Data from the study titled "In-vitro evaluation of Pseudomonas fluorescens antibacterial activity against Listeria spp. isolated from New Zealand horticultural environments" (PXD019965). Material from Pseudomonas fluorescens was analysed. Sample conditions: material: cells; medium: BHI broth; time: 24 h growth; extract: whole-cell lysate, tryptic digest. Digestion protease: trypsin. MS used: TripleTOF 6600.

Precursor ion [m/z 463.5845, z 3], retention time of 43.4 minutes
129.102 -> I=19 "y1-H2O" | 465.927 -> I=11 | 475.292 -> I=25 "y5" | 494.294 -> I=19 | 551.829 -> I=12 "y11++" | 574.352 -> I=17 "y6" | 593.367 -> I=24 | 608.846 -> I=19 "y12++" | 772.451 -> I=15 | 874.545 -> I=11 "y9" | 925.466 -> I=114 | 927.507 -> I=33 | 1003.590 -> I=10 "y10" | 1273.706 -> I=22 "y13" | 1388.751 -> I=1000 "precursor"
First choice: DGNVEATKVGALSK
Confidence: strong, 90%
PTMs: none
Monoisotopic mass: 1387.7307 Da
Matched intensity: 84%
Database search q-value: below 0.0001
From protein: Thioredoxin (trxA_2, A0A3S4MMT4)
Residues: 84-97